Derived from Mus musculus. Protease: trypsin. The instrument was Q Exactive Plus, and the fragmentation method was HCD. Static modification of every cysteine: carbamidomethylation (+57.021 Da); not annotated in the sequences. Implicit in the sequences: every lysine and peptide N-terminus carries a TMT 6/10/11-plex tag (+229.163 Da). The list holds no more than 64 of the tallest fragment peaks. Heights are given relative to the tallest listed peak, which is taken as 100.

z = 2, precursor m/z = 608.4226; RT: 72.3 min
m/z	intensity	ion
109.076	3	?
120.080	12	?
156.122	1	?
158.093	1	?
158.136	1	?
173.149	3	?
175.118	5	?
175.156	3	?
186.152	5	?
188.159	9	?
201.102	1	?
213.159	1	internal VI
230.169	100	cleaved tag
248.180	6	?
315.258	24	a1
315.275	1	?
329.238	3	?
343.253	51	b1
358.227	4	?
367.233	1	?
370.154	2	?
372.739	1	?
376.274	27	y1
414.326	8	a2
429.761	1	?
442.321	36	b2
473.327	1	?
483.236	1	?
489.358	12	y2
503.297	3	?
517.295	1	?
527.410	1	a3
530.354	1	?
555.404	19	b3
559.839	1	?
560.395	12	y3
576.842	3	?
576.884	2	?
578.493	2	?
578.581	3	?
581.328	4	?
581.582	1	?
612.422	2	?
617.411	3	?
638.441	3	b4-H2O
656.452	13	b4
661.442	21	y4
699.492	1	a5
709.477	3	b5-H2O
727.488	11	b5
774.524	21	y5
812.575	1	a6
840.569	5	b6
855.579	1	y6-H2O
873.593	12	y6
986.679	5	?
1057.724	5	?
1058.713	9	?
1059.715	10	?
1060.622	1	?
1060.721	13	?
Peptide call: LVITALK
Conf.: 99%
Other candidates: none found
Modifications: only the fixed ones | Formula: C52[13C]8H108N10[15N]2O13 | Precursor mass error: -5.0 ppm | Share of listed intensity explained: 74% | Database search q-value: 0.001 | Protein: Protein zer-1 homolog (Zer1, Q80ZJ6) | Position in protein: 409-415 | Residues the ladder does not order: none